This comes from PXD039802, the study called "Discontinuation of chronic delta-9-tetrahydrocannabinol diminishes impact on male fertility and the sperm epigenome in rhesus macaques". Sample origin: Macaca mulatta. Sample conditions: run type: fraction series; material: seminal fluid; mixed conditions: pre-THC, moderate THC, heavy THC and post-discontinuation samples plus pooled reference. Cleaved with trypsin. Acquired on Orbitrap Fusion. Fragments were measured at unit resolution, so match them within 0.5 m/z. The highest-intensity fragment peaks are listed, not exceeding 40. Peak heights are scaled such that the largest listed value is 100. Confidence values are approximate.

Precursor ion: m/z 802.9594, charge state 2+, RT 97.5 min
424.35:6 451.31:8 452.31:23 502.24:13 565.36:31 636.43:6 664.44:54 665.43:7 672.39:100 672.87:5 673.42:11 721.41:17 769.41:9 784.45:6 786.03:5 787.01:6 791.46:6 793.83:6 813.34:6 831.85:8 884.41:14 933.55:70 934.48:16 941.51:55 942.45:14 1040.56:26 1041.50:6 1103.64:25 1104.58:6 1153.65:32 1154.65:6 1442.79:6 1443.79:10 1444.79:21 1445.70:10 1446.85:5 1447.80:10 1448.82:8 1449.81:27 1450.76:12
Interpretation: [TMTpro]-FLVGPDGIPVMR
Estimated confidence: 0.99
Other contenders: none found
Molecular formula: C68[13C]7H122N16[15N]2O18S; Calculated mass: 1603.9081 Da; Intensity explained: 76%; Bond coverage: 6 of 11
Fragment ions: 424.35 [a1], 452.31 [b1], 502.24 [y4], 565.36 [b2], 636.43 [a3], 664.44 [b3], 665.43 [b3 isotope], 672.39 [y6], 721.41 [b4], 769.41 [y7-H2O], 793.83 [prec-H2O++], 884.41 [y8], 933.55 [b6], 934.48 [b6 isotope], 941.51 [y9], 942.45 [y9 isotope], 1040.56 [y10], 1041.50 [y10 isotope], 1103.64 [b8], 1104.58 [b8 isotope], 1153.65 [y11], 1154.65 [y11 isotope]